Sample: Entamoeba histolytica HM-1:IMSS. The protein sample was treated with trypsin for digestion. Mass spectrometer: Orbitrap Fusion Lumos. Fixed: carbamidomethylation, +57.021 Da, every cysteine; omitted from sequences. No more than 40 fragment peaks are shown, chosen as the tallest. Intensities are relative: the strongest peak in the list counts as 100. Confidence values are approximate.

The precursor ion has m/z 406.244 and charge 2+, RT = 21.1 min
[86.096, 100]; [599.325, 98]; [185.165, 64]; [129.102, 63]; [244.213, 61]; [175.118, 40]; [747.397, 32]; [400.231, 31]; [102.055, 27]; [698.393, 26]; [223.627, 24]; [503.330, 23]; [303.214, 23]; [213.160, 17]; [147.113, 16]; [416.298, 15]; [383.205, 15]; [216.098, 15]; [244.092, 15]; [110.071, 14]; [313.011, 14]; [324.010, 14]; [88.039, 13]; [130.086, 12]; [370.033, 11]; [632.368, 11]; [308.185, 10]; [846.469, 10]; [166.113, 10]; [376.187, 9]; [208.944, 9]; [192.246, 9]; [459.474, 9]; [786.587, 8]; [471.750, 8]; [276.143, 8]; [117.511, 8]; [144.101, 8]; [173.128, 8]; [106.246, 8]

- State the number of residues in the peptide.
  7 amino acid residues.

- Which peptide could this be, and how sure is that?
  IVAQPQR (very likely)

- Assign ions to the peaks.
    86.096 Imm-L/I
  175.118 y(1)+
  185.165 a(2)+
  213.160 b(2)+
  383.205 y(3)-NH3+
  400.231 y(3)+
  599.325 y(5)+
  698.393 y(6)+

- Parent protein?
  Rab family GTPase (EHI_053420, A0A8U0WNW9), residues 193 to 199.

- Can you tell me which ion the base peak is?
  m/z 86.096 is due to Imm-L/I, that is, the immonium ion of leucine or isoleucine.

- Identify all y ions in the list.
  y1, y3, y5 and y6.

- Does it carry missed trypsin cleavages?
  It has none.